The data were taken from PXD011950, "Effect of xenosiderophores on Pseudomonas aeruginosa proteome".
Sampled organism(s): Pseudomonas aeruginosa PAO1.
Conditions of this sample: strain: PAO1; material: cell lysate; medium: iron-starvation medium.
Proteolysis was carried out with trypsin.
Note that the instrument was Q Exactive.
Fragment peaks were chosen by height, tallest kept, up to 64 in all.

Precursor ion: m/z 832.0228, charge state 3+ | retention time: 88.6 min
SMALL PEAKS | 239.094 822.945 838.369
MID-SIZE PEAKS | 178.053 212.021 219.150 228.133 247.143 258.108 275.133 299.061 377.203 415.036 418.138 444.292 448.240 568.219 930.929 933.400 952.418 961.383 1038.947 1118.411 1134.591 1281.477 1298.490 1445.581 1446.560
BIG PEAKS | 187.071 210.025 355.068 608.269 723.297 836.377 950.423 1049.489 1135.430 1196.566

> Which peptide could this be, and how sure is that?
DAAC(+57.02)SESKDNGYFVNLDC(+57.02)ATEK
Match confidence: high, 99%

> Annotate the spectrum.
{"y3+ +TEK": 377.203, "y4+ +A": 448.240, "y5+ +C(+57.02)": 608.269, "y6+ +D": 723.297, "y7+ +L": 836.377, "y8+ +N": 950.423, "y9+ +V": 1049.489, "y10+ +F": 1196.566, "y16++": 930.929, "b2+ +DA": 187.071, "b3+ +A": 258.108, "b4+ +C(+57.02)": 418.138, "b11+": 1135.430, "b11++": 568.219, "b12+ +Y": 1298.490, "y8-NH3+": 933.400, "b11-NH3+": 1118.411, "b12-NH3+": 1281.477, "int. FV-CO": 219.150, "int. NL": 228.133, "int. FV": 247.143}

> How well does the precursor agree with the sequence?
Referenced to the computed m/z of 832.0214, the error is +1.7 ppm.

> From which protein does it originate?
Lysozyme inhibitor LprI-like N-terminal domain-containing protein (PA3021, Q9HZI5), residues 82 to 103.